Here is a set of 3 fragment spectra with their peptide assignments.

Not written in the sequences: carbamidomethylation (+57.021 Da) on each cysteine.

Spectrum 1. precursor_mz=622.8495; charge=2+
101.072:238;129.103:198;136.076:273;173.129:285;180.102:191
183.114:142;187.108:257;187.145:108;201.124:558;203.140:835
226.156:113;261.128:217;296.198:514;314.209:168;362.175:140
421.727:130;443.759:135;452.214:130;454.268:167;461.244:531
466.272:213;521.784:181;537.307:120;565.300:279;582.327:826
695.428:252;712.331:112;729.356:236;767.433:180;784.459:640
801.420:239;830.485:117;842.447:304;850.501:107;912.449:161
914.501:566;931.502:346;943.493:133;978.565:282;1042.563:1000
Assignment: VTIM(ox)PKDIQLA (firm)
Fragment annotation:
101.072:238 [Q immonium];129.103:198 [none];136.076:273 [none];173.129:285 [a2];180.102:191 [none]
183.114:142 [b2-H2O];187.108:257 [none];187.145:108 [none];201.124:558 [b2];203.140:835 [y2]
226.156:113 [internal PK];261.128:217 [internal IM(ox)];296.198:514 [b3-H2O];314.209:168 [b3];362.175:140 [internal TIM(ox)]
421.727:130 [none];443.759:135 [none];452.214:130 [none];454.268:167 [internal PKDI];461.244:531 [b4]
466.272:213 [none];521.784:181 [b9^2];537.307:120 [none];565.300:279 [none];582.327:826 [internal PKDIQ]
695.428:252 [none];712.331:112 [none];729.356:236 [none];767.433:180 [y7-NH3];784.459:640 [y7]
801.420:239 [b7];830.485:117 [none];842.447:304 [none];850.501:107 [b8-CH4SO];912.449:161 [none]
914.501:566 [b8];931.502:346 [y8];943.493:133 [none];978.565:282 [b9-CH4SO];1042.563:1000 [b9]

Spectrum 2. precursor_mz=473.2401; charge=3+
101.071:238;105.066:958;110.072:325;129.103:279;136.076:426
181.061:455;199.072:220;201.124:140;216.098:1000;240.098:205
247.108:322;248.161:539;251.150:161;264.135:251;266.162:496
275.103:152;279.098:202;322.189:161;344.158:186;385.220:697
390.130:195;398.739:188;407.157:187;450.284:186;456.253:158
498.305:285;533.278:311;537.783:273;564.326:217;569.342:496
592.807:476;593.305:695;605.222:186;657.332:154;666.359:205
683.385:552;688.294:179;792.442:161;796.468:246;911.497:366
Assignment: SQQYDLNALHKT (firm)
Fragment annotation:
101.071:238 [Q immonium];105.066:958 [none];110.072:325 [H immonium];129.103:279 [none];136.076:426 [Y immonium]
181.061:455 [none];199.072:220 [b2-NH3];201.124:140 [none];216.098:1000 [b2];240.098:205 [none]
247.108:322 [none];248.161:539 [y2];251.150:161 [internal LH];264.135:251 [none];266.162:496 [internal HK]
275.103:152 [none];279.098:202 [internal YD];322.189:161 [internal ALH];344.158:186 [b3];385.220:697 [y3]
390.130:195 [none];398.739:188 [y7^2];407.157:187 [internal QYD];450.284:186 [internal ALHK];456.253:158 [y8^2]
498.305:285 [y4];533.278:311 [none];537.783:273 [y9^2];564.326:217 [none];569.342:496 [y5]
592.807:476 [y10-H2O^2];593.305:695 [y10-NH3^2];605.222:186 [b5-NH3];657.332:154 [y11-NH3^2];666.359:205 [y6-NH3]
683.385:552 [y6];688.294:179 [none];792.442:161 [none];796.468:246 [y7];911.497:366 [y8]

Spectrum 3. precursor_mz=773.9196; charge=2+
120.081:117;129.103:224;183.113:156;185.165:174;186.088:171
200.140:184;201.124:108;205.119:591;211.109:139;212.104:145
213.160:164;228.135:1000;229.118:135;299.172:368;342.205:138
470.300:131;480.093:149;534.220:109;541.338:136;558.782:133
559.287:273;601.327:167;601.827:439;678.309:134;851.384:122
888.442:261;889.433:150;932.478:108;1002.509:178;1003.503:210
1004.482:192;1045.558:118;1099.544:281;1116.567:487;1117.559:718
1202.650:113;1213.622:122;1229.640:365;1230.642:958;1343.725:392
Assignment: INASTDSLAKDLIVS (good)
Fragment annotation:
120.081:117 [none];129.103:224 [none];183.113:156 [internal SL-H2O];185.165:174 [internal IV-CO];186.088:171 [internal NA]
200.140:184 [a2];201.124:108 [internal SL];205.119:591 [y2];211.109:139 [b2-NH3];212.104:145 [none]
213.160:164 [internal IV];228.135:1000 [b2];229.118:135 [internal DL];299.172:368 [b3];342.205:138 [internal DLI]
470.300:131 [internal KDLI];480.093:149 [none];534.220:109 [none];541.338:136 [none];558.782:133 [b11^2]
559.287:273 [none];601.327:167 [none];601.827:439 [none];678.309:134 [none];851.384:122 [none]
888.442:261 [none];889.433:150 [none];932.478:108 [none];1002.509:178 [none];1003.503:210 [none]
1004.482:192 [none];1045.558:118 [none];1099.544:281 [none];1116.567:487 [none];1117.559:718 [none]
1202.650:113 [none];1213.622:122 [none];1229.640:365 [b12];1230.642:958 [none];1343.725:392 [none]

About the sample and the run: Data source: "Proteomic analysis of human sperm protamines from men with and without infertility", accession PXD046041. This sample is of Homo sapiens origin. The study assesses protamine isoforms and post-translational modifications in human sperm to find how they differ in infertile men with reduced sperm motility or low sperm count. Sperm from fertile normozoospermic men, infertile asthenozoospermic men and infertile oligoasthenoteratozoospermic men were analysed by top-down and bottom-up LC-MS. These bottom-up runs digest gel-isolated protamine bands with trypsin, chymotrypsin or elastase. Hypotonic sperm lysis, reduction/alkylation, HCl acid extraction and TCA precipitation of protamines; SDS-PAGE protamine 1/2 bands digested with trypsin, chymotrypsin or elastase; nanoLC C18 30 min gradient, Orbitrap Fusion Lumos data-dependent MS/MS. Experimental condition: material: sperm; extract: acid-extracted protamines, gel bands of protamine 1 and 2. Protein digestion was performed with trypsin. The data come from Orbitrap Fusion Lumos.